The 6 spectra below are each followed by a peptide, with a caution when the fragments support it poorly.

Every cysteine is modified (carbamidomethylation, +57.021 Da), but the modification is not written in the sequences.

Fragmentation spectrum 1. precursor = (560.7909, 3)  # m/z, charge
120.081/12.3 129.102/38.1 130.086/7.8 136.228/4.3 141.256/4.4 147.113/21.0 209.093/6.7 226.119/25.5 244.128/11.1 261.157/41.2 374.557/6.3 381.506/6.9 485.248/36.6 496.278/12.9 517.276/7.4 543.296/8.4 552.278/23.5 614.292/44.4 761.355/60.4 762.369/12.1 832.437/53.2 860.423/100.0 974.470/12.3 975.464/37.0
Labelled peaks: none
Interpretation: no confident match
Measured neutral mass: 1679.351 Da

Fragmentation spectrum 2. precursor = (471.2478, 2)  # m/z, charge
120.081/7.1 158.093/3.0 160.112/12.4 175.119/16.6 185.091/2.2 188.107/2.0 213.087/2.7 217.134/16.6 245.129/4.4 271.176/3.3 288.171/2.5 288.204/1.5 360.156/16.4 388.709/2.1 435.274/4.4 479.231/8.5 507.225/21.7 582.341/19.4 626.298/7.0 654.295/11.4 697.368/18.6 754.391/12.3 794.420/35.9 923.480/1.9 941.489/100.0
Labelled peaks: 175.119 [y1], 288.204 [y2], 435.274 [y3], 582.341 [y4], 360.156 [b3], 507.225 [b4], 654.295 [b5], 158.093 [y1-NH3], 271.176 [y2-NH3], 479.231 [a4], 626.298 [a5], 941.489 [prec], 120.081 [immonium F]
Interpretation: [+42.0106]-M[+15.9949]GIFFLR (0.30) or [+42.0106]-M[+15.9949]GLFFLR (0.30) or something else (0.40)
Leucine and isoleucine cannot be told apart here.
Measured neutral mass: 940.481 Da

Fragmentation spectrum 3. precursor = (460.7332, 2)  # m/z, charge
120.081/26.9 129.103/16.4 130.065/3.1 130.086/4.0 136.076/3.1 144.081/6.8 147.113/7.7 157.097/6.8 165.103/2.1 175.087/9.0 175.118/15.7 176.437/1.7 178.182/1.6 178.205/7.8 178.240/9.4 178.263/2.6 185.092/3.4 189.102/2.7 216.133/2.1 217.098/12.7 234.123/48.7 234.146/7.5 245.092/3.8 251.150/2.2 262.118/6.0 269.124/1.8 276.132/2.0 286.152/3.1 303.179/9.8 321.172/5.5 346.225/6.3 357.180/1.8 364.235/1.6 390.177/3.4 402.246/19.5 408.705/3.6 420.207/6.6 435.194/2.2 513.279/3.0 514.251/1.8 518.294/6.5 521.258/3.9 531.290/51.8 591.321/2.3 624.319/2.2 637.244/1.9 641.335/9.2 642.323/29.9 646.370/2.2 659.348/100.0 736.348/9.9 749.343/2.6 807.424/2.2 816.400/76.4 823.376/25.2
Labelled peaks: 175.118 [y1], 303.179 [y2], 402.246 [y3], 531.290 [y4], 659.348 [y5], 262.118 [b2], 390.177 [b3], 286.152 [y2-NH3], 513.279 [y4-H2O], 641.335 [y5-H2O], 642.323 [y5-NH3], 321.172 [y5-H2O^2+], 245.092 [b2-NH3], 234.123 [a2], 276.132 [int. FQ], 357.180 [int. QEV], 120.081 [immonium F]
Interpretation: NFQEVQR (0.90)
Modified residues: none
Theoretical neutral mass: 919.4512 Da
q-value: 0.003
Measured neutral mass: 919.452 Da

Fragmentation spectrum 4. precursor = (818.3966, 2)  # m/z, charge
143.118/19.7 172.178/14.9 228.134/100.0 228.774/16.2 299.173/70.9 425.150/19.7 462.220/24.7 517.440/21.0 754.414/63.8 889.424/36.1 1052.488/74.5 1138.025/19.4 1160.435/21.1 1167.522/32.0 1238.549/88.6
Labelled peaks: 1052.488 [y9], 228.134 [b2]
Interpretation: NLNLETDLQDFDAK (0.60) or something else (0.40)
Measured neutral mass: 1634.779 Da

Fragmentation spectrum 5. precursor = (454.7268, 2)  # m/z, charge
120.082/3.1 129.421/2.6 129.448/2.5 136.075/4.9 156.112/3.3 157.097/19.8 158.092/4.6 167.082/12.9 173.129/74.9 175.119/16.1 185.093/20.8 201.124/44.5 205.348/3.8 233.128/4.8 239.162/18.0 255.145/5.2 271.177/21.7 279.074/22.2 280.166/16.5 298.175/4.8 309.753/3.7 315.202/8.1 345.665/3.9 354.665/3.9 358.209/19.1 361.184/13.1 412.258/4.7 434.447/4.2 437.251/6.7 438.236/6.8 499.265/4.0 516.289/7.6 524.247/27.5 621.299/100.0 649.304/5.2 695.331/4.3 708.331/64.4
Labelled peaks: 175.119 [y1], 361.184 [y3], 524.247 [y4], 621.299 [y5], 708.331 [y6], 354.665 [y6^2+], 201.124 [b2], 158.092 [y1-NH3], 345.665 [y6-H2O^2+], 173.129 [a2], 157.097 [int. SP-CO], 167.082 [int. SP-H2O], 185.093 [int. SP], 280.166 [int. LSP-H2O], 298.175 [int. LSP], 136.075 [immonium Y]
Interpretation: SLSPYADR (0.85) or something else (0.15)
Modified residues: none
Theoretical neutral mass: 907.4399 Da
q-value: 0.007
Measured neutral mass: 907.439 Da

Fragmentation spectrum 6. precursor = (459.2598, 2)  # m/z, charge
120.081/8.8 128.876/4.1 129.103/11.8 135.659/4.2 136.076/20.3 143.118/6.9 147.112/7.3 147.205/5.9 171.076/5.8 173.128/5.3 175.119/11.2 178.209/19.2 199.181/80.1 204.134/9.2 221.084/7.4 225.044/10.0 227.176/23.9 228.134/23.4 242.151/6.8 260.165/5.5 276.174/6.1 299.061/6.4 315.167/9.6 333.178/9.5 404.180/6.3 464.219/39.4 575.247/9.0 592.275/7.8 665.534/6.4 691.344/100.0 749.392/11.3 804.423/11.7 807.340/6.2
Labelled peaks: 147.112 [y1], 204.134 [y2], 333.178 [y3], 464.219 [y4], 592.275 [y5], 691.344 [y6], 804.423 [y7], 227.176 [b2], 129.103 [y1-H2O], 315.167 [y3-H2O], 575.247 [y5-NH3], 199.181 [a2], 228.134 [int. VQ]
Interpretation: LIVQMEGK (0.99)
Modified residues: none
Theoretical neutral mass: 916.5052 Da
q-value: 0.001
Measured neutral mass: 916.505 Da

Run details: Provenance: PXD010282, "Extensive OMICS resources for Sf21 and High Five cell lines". Species in the dataset: Spodoptera frugiperda and Trichoplusia ni. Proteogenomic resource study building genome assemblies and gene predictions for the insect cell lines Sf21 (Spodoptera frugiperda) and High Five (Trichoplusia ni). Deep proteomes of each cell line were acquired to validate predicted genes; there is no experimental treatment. Digestion protease: trypsin. Fragment peaks have been charge-reduced to 1+ wherever their charge could be determined.